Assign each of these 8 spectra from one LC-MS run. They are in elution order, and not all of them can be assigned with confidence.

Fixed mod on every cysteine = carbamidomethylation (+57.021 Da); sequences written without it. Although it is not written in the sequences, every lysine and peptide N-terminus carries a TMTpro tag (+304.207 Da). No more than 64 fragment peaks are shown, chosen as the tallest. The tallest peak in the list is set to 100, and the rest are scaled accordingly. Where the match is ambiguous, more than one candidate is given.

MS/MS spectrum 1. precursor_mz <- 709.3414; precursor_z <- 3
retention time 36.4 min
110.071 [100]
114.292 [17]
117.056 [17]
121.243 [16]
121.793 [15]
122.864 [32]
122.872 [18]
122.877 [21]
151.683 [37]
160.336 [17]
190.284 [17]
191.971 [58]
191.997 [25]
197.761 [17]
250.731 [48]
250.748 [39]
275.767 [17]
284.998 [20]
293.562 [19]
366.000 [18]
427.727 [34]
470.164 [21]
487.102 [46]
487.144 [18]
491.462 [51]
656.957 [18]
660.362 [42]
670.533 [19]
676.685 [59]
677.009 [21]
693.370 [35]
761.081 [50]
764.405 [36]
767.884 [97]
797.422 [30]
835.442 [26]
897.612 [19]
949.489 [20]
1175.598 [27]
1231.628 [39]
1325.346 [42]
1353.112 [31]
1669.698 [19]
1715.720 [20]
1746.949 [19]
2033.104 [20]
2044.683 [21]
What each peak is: 693.370 y6, 764.405 y7 +A, 835.442 y8 +A, 949.489 y9 +N, 1231.628 y12 +GPQ, 660.362 b4-H3PO4, 797.422 b5-H3PO4, 427.727 b6-H3PO4 2+, 676.685 parent-H3PO4 3+, 110.071 imm(H)
Interpretation: TGS(ph)QHGPQNAAAATFQR
Chance of being right: 55%
Other possibilities: T(ph)GSQHGPQNAAAATFQR, 35%

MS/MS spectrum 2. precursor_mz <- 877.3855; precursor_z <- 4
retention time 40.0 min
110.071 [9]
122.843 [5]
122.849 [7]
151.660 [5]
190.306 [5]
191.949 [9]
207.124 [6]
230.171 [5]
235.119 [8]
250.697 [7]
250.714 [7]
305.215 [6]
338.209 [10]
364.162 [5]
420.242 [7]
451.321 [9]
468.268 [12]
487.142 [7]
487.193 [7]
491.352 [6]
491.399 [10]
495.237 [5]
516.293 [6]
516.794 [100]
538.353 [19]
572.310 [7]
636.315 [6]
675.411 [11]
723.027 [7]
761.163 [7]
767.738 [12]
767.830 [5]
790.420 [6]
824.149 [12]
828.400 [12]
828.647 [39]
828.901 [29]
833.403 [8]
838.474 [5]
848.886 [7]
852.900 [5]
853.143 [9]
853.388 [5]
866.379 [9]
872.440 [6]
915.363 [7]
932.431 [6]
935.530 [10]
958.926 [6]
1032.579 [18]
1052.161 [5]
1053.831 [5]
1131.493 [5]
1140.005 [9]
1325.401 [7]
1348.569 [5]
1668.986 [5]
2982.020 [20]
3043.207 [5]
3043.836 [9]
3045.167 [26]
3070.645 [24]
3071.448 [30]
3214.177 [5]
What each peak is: 451.321 y1 +K, 538.353 y2 +S, 675.411 y3 +H, 338.209 y3 2+, 838.474 y4 +Y, 935.530 y5 +P, 468.268 y5 2+, 1032.579 y6 +P, 516.794 y6 2+, 790.420 y11 2+, 723.027 y16 3+, 420.242 b1 +D, 636.315 b3 +TD, 572.310 y7-H2O 2+, 915.363 b14-H3PO4 2+, 852.900 parent-H3PO4 4+, 364.162 internal PHE, 495.237 internal PPYH, 110.071 imm(H), 305.215 tag ion, 853.143 parent-H3PO4 4+ isotope, 853.388 parent-H3PO4 4+ 2nd isotope
Interpretation: DTDS(ph)TGS(ph)PDRDGMQPSPHEPPYHSK
Chance of being right: 50%
Other possibilities: DTDST(ph)GS(ph)PDRDGMQPSPHEPPYHSK, 20%; DTDS(ph)T(ph)GSPDRDGMQPSPHEPPYHSK, 10%

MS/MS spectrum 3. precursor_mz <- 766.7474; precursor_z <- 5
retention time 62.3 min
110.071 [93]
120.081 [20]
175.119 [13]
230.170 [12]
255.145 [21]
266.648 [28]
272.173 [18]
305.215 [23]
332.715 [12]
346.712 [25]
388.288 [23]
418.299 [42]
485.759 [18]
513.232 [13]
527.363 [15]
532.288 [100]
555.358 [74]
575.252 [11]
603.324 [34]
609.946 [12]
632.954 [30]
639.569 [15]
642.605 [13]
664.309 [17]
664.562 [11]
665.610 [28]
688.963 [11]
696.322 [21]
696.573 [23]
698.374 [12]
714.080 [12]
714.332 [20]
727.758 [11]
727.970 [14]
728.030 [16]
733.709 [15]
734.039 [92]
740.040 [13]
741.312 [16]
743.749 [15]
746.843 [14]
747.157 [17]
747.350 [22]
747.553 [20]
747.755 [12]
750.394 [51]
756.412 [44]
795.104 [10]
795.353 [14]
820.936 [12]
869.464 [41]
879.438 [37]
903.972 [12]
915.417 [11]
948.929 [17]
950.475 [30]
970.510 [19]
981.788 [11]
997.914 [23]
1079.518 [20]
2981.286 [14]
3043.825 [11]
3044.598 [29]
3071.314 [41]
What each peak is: 175.119 y1 +R, 272.173 y2 +P, 532.288 y4 +PY, 266.648 y4 2+, 603.324 y5 +A, 750.394 y6 +F, 879.438 y7 +E, 950.475 y8 +A, 1079.518 y9 +E, 756.412 y10 2+ +K, 820.936 y11 2+ +E, 869.464 y12 2+ +P, 418.299 b1 +L, 555.358 b2 +H, 346.712 b3 2+ +H, 970.510 b5 +YD, 485.759 b5 2+, 513.232 b9 3+, 575.252 b11 3+ +GE, 642.605 b13 3+ +SD, 255.145 y2-NH3, 903.972 y13-H3PO4 2+, 997.914 b14-H3PO4 2+, 527.363 a2, 747.157 parent-H3PO4 5+, 110.071 imm(H), 120.081 imm(F), 305.215 tag ion
Interpretation: LHHYDERS(ph)DGESDS(ph)PEKEAEFAPYPR
Chance of being right: 65%
Other possibilities: LHHYDERSDGES(ph)DS(ph)PEKEAEFAPYPR, 35%

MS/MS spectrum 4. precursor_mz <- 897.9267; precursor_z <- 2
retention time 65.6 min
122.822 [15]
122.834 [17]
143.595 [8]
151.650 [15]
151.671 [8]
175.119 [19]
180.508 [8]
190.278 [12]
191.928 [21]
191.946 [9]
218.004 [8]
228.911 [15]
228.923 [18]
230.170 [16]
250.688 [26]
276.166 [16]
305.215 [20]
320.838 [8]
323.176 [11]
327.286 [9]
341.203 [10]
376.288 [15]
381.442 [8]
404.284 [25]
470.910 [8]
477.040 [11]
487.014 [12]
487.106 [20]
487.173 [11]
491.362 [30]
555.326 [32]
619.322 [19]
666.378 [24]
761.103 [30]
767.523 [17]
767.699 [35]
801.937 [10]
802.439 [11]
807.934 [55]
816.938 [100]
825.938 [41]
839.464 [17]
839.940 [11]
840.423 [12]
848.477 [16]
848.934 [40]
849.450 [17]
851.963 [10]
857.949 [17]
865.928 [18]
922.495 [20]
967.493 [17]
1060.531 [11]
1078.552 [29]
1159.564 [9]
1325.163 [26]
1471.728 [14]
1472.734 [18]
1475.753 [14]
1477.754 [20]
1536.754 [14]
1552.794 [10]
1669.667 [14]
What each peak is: 175.119 y1 +R, 276.166 y2 +T, 619.322 y5 +PM(ox)V, 404.284 b1 +V, 666.378 b3 +FD, 922.495 b5 +QQ, 555.326 y5-CH4SO, 1078.552 b7-H3PO4, 376.288 a1, 848.934 parent-H3PO4 2+, 865.928 parent-CH4SO 2+, 305.215 tag ion
Interpretation: VFDQQSS(ph)PM(ox)VTR
Chance of being right: 90%
Other possibilities: VFDQQS(ph)SPM(ox)VTR, 10%

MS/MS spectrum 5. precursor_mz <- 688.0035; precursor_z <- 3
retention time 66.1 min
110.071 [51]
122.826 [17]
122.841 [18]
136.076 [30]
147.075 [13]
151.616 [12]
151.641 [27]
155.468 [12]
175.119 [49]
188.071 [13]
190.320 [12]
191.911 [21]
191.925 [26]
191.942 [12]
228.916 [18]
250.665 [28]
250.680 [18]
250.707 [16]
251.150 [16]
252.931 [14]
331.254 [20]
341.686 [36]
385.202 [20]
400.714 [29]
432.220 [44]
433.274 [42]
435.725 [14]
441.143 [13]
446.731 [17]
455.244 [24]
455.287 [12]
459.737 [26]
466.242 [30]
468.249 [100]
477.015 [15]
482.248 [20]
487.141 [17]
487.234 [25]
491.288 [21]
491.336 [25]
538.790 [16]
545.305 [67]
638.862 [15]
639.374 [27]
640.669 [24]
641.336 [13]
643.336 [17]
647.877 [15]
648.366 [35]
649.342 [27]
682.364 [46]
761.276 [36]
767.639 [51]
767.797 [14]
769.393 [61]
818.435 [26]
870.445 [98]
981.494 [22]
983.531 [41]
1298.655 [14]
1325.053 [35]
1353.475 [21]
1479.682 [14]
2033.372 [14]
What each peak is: 175.119 y1 +R, 432.220 y4 +AAD, 545.305 y5 +L, 682.364 y6 +H, 341.686 y6 2+, 769.393 y7 +S, 385.202 y7 2+, 870.445 y8 +T, 435.725 y8 2+, 983.531 y9 +L, 433.274 b1 +Q, 648.366 b3 +TN, 818.435 b5-H3PO4, 981.494 b6-H3PO4, 110.071 imm(H), 136.076 imm(Y)
Interpretation: QTNT(ph)SYLTSHLAADR
Chance of being right: 45%
Other possibilities: QTNTS(ph)YLTSHLAADR, 45%

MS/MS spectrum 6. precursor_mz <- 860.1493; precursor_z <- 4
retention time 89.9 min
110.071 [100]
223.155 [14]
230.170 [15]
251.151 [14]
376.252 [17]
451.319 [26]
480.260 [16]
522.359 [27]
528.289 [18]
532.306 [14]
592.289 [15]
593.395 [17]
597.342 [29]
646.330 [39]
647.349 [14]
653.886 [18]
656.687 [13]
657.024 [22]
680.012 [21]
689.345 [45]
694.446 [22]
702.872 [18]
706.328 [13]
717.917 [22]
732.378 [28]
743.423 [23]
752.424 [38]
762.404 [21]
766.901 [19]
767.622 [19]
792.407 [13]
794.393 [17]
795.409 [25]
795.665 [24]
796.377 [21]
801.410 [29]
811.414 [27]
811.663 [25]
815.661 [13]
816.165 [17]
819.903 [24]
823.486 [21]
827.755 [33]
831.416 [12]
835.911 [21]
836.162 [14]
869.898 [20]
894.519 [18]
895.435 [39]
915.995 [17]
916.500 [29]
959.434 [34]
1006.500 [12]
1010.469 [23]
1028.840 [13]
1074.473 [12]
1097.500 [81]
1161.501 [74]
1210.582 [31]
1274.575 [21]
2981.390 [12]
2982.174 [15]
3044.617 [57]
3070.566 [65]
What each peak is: 592.289 y6, 796.377 y8 +GF, 959.434 y9 +Y, 1074.473 y10 +D, 1161.501 y11 +S, 1274.575 y12 +I, 706.328 y13 2+ +H, 869.898 y16 2+ +PTE, 376.252 b1 +A, 646.330 b6 2+, 702.872 b7 2+ +L, 766.901 b8 2+ +Q, 528.289 y6-CH4SO, 732.378 y8-CH4SO, 1010.469 y10-CH4SO, 1097.500 y11-CH4SO, 1210.582 y12-CH4SO, 532.306 b3-H3PO4, 597.342 b6-H3PO4 2+, 653.886 b7-H3PO4 2+, 717.917 b8-H3PO4 2+, 801.410 b9-H3PO4 2+, 110.071 imm(H)
Interpretation: ASS(ph)KNDLQS(ph)PTEHISDYGFGGVM(ox)GR
Chance of being right: 50%
Other possibilities: AS(ph)SKNDLQS(ph)PTEHISDYGFGGVM(ox)GR, 45%

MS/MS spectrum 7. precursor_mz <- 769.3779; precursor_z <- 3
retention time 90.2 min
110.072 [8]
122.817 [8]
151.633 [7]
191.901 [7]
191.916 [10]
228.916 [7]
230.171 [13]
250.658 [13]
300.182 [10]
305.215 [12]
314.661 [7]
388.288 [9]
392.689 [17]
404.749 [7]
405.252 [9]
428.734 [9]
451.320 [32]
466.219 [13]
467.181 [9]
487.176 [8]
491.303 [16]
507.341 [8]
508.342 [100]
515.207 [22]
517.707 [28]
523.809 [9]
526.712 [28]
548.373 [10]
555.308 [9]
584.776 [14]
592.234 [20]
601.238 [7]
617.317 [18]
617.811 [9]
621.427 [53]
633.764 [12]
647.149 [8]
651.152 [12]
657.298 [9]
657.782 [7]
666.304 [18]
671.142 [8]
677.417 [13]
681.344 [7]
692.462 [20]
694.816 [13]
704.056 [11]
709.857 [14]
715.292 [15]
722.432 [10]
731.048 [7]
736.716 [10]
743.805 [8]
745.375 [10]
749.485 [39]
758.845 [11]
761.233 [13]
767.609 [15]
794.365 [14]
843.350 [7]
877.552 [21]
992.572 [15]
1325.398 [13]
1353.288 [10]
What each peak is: 451.320 y1 +K, 508.342 y2 +G, 621.427 y3 +L, 692.462 y4 +A, 749.485 y5 +G, 992.572 y8 +DGA, 314.661 b2 2+ +RS(ph), 601.238 b7 2+, 657.782 b8 2+ +L, 715.292 b9 2+ +D, 743.805 b10 2+ +G, 843.350 b13 2+ +AGA, 392.689 b4-H3PO4 2+, 526.712 b6-H2O 2+, 592.234 b7-H2O 2+, 666.304 b9-H3PO4 2+, 694.816 b10-H3PO4 2+, 758.845 b12-H3PO4 2+, 794.365 b13-H3PO4 2+, 736.716 parent-H3PO4 3+, 305.215 tag ion
Interpretation: RS(ph)SS(ph)STMLDGAGALGK
Chance of being right: 50%
Other possibilities: RSS(ph)S(ph)STMLDGAGALGK, 25%; RS(ph)S(ph)SSTMLDGAGALGK, 20%

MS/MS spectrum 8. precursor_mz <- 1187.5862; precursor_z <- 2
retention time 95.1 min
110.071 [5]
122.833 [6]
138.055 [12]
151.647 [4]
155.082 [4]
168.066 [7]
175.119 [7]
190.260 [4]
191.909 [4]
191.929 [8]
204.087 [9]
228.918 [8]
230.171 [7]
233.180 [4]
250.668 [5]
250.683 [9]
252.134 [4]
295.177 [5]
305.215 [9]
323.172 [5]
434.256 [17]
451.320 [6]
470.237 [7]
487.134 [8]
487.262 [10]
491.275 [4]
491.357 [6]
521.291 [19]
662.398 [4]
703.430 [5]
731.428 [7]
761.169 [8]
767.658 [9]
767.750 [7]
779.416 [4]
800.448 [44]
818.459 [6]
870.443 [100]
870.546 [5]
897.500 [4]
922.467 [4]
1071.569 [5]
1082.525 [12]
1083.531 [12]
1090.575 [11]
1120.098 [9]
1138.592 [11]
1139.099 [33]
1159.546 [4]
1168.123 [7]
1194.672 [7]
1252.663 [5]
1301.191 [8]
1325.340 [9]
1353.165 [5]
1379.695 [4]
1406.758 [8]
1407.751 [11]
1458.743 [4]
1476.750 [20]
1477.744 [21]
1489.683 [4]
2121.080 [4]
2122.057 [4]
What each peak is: 175.119 y1 +R, 487.262 y5, 870.443 y10, 1082.525 y12 +PD, 1379.695 y15 +PTV, 1476.750 y16 +P, 434.256 b1 +E, 521.291 b2 +S, 731.428 b4 +PL, 470.237 y5-NH3, 1458.743 y16-H2O, 800.448 b5-H3PO4, 897.500 b6-H3PO4, 1194.672 b9-H3PO4, 1406.758 b11-H3PO4, 703.430 a4, 1138.592 parent-H3PO4 2+, 155.082 internal PG, 305.215 tag ion, 1083.531 y12 isotope, 1407.751 b11-H3PO4 isotope, 1477.744 y16 isotope
Interpretation: ESPLS(ph)PPTVPDPGGATPGSAR
Chance of being right: 90%
Other possibilities: -

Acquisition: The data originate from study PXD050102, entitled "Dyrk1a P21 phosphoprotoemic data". Sample species: Mus musculus. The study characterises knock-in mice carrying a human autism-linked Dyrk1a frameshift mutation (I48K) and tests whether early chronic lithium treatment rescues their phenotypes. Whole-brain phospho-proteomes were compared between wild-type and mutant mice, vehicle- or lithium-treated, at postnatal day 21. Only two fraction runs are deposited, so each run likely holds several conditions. Enzymatic digestion was performed using trypsin. Instrument: Orbitrap Fusion, HCD.